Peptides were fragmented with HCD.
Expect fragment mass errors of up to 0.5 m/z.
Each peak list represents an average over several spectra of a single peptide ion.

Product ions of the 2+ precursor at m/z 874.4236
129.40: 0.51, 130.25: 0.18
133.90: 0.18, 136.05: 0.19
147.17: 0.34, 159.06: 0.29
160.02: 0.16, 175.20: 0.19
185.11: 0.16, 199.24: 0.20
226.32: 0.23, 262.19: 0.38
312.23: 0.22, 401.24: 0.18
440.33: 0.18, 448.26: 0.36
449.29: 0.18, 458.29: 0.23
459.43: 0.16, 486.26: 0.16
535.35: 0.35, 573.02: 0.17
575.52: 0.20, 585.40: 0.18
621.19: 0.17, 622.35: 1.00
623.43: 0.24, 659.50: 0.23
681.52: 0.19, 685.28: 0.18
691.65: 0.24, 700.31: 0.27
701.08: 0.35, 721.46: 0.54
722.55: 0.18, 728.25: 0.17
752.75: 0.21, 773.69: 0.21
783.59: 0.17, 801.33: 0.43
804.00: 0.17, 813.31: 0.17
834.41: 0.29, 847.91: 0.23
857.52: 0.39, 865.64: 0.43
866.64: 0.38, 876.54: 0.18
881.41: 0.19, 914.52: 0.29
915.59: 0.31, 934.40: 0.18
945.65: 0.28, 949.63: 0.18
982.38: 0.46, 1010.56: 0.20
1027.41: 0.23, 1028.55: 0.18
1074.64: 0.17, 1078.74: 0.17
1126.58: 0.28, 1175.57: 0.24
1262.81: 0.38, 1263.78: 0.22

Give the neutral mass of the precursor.
From (m/z − 1.00728) × 2 we get 1746.833 Da.

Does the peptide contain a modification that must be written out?
No modifications to list.

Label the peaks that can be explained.
147.17 -> y1 +K, 262.19 -> y2 +D, 448.26 -> y3 +W, 535.35 -> y4 +S, 622.35 -> y5 +S, 721.46 -> y6 +V, 834.41 -> y7 +L, 1175.57 -> y10 +NNL, 1262.81 -> y11 +S, 700.31 -> y12(2+) +H, 486.26 -> b4, 801.33 -> b7 +SNN, 401.24 -> b7(2+), 914.52 -> b8 +L, 1027.41 -> b9 +L, 1126.58 -> b10 +V, 1010.56 -> b9-17, 458.29 -> a4, 865.64 -> precursor-18(2+), 159.06 -> immonium W, 623.43 -> y5 M+1, 722.55 -> y6 M+1, 1028.55 -> b9 M+1, 1263.78 -> y11 M+1

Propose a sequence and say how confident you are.
FSNHSNNLLVSSWDK - almost certain

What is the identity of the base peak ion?
What appears at m/z 622.35 is y5, namely the last 5 residues (SSWDK), charge 1+.

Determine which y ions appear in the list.
y1, y2, y3, y4, y5, y6, y7, y10, y11 and y12.

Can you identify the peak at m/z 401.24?
It is b7(2+) at m/z 401.24: the first 7 residues (FSNHSNN), charge 2+.

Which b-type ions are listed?
b4, b7, b8, b9 and b10.